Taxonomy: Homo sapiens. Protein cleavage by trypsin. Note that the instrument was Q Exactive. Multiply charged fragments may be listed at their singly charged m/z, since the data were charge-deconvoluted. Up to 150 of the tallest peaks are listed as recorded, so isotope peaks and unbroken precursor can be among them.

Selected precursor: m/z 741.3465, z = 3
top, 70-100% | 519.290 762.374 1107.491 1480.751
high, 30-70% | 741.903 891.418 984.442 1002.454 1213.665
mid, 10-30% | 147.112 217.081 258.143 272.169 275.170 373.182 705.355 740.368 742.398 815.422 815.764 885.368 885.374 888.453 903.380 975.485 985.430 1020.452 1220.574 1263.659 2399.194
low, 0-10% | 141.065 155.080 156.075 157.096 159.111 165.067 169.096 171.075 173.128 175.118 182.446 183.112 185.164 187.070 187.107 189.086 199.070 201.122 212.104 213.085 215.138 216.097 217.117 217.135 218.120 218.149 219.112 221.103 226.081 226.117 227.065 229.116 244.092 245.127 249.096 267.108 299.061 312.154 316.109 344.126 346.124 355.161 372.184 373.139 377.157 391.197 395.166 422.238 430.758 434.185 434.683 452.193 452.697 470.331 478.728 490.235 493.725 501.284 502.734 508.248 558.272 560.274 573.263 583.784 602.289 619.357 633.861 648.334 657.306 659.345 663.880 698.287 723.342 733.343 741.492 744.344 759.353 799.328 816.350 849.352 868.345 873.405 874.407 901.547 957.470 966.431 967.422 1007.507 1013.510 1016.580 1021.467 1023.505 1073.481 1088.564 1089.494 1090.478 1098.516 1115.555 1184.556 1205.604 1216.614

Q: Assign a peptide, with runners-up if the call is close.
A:
1) QDKPMDTSVLSEEGGEPFQK: confident, 99%

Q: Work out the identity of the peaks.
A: 147.112 is y1 | 159.111 is int(SV-CO) | 169.096 is int(SV-H2O) | 171.075 is int(TS-H2O) | 173.128 is int(LS-CO) | 183.112 is int(LS-H2O) | 187.070 is int(EG) | 187.107 is int(SV) | 189.086 is int(TS) | 199.070 is int(DT-H2O) | 201.122 is int(LS) | 216.097 is a2 | 217.081 is int(DT) | 226.081 is b2-H2O | 226.117 is b4-H2O++ | 227.065 is b2-NH3 | 244.092 is b2 | 245.127 is int(PF) | 258.143 is y2-NH3 | 275.170 is y2 | 344.126 is int(PMD) | 346.124 is int(SEE) | 355.161 is b3-NH3 | 372.184 is b3 | 373.182 is y7-NH3++ | 422.238 is y3 | 452.193 is b8++ | 519.290 is y4 | 558.272 is b10++ | 648.334 is y5 | 657.306 is b12-H2O++ | 698.287 is b6-NH3 | 705.355 is y6 | 762.374 is y7 | 799.328 is b7-NH3 | 816.350 is b7 | 873.405 is y8-H2O | 885.374 is b8-H2O | 891.418 is y8 | 903.380 is b8 | 984.442 is b9-H2O | 985.430 is b9-NH3 | 1002.454 is b9 | 1020.452 is y9 | 1098.516 is b10-NH3 | 1107.491 is y10 | 1184.556 is b11-H2O | 1220.574 is y11

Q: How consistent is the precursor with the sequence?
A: Error in ppm: -1.4 (calculated m/z 741.3476).